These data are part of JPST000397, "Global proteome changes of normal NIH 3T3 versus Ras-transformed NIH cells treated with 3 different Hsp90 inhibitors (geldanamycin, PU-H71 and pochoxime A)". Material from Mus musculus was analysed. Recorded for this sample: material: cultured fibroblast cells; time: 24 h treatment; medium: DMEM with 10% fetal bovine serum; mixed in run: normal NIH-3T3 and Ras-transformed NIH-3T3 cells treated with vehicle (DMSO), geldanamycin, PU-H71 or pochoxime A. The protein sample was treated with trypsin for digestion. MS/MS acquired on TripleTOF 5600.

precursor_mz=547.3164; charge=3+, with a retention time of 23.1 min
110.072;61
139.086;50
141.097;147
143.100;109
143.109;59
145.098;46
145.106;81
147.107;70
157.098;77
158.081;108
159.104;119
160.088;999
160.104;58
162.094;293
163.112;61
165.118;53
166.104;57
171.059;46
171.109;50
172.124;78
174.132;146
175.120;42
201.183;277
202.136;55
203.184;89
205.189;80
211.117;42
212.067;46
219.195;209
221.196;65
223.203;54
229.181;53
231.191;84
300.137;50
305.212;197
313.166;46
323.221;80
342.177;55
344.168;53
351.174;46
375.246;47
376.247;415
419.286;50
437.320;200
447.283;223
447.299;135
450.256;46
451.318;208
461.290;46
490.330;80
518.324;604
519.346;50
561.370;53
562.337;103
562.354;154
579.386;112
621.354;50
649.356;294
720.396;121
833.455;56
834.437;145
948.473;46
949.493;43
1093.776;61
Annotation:
- 518.324: b3
- 376.247: b1
- 649.356: b4
- 447.283: b2
- 451.318: y1
- 305.212: cleaved tag
- 562.354: y2-NH3
- 834.437: b6
- 720.396: b5
- 579.386: y2
- 490.330: a3
- 342.177: int. NNL
- 419.286: a2
- 948.473: b7
Peptide call: (itraq8)-AAAMANNLQK(itraq8)
Est. probability: 0.99
Mods: an iTRAQ 8-plex tag on the N-terminus and an iTRAQ 8-plex tag on K10
Molecular formula: C56[13C]14H122N20[15N]2O20S
Mass error: -3.8 ppm
Explained intensity: 35%
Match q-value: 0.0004
Protein: RNA-binding protein 39 (Rbm39, Q8VH51)
Residues: 235-244
Observed mass: 1638.927 Da
Order not fixed by the main ion series: none